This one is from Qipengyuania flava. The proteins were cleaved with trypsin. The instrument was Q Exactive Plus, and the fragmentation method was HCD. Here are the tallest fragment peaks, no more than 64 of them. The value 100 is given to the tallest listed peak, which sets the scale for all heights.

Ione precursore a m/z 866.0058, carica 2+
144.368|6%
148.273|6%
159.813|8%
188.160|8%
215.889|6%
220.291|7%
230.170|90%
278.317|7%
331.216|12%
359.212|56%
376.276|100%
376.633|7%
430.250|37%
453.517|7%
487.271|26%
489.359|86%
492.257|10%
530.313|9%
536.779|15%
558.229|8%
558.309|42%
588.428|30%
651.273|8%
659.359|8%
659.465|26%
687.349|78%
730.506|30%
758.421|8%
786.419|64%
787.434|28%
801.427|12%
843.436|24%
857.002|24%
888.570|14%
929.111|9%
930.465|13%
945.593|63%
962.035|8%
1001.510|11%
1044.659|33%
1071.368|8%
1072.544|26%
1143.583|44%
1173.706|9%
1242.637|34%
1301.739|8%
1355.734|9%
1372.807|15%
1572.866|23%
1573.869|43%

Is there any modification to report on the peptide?
Yes, it bears a TMT 6/10/11-plex tag on the N-terminus and a TMT 6/10/11-plex tag on K14.

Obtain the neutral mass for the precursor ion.
Using (m/z − 1.00728) × 2, the mass is 1729.997 Da.

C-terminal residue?
K, that is, lysine.

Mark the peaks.
376.276 (y1 +K[TMT6plex]), 489.359 (y2 +I), 588.428 (y3 +V), 659.465 (y4 +A), 730.506 (y5 +A), 888.570 (y7 +SA), 945.593 (y8 +G), 1044.659 (y9 +V), 1173.706 (y10 +E), 1372.807 (y13 +AGA), 359.212 (b1 +[TMT6plex]-E), 430.250 (b2 +A), 487.271 (b3 +G), 558.309 (b4 +A), 687.349 (b5 +E), 786.419 (b6 +V), 843.436 (b7 +G), 930.465 (b8 +S), 1001.510 (b9 +A), 1072.544 (b10 +A), 1143.583 (b11 +A), 1355.734 (b13 +VI), 331.216 (a1), 530.313 (a4), 659.359 (a5), 758.421 (a6), 857.002 (prec-H2O(2+)), 230.170 (intact tag)

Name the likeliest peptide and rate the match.
[TMT6plex]-EAGAEVGSAAAVIK[TMT6plex] [99%]

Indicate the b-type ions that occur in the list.
b1, b2, b3, b4, b5, b6, b7, b8, b9, b10, b11 and b13.